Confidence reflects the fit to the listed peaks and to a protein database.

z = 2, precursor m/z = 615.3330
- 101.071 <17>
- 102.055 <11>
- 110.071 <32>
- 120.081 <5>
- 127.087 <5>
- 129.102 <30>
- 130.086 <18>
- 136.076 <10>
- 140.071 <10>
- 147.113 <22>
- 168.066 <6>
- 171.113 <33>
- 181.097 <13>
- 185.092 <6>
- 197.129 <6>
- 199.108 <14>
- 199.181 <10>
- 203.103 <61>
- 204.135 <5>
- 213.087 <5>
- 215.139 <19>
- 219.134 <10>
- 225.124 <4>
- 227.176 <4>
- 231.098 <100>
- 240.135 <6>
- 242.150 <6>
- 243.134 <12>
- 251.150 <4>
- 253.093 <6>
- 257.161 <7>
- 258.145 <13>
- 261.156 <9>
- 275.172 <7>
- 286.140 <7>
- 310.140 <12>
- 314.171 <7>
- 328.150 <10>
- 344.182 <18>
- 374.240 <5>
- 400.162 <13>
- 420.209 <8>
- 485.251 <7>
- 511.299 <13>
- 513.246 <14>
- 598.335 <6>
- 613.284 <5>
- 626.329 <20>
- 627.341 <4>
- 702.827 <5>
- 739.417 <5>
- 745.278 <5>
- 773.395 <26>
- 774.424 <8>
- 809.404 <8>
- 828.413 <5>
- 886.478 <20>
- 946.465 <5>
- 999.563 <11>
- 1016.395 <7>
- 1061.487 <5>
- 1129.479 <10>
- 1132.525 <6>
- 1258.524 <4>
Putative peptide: TEIIFDHINK
Match confidence: 50%
Other candidates: TEILFDHINK 50%
These differ only by I and L, which have the same mass.
Measured neutral mass: 1228.651 Da
Peak labels, taking the likeliest candidate:
147.113: y1
261.156: y2
374.240: y3
511.299: y4
626.329: y5
773.395: y6
886.478: y7
999.563: y8
231.098: b2
344.182: b3
485.251: b8^2
129.102: y1-18
130.086: y1-17
213.087: b2-18
203.103: a2
199.181: internal II-28
215.139: internal EI-28
225.124: internal EI-18
227.176: internal II
243.134: internal EI
251.150: internal HI
253.093: internal DH
400.162: internal FDH
513.246: internal IFDH
102.055: immonium E
110.071: immonium H
120.081: immonium F

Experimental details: Proteins were proteolysed with trypsin. The experiment used HCD for fragmentation.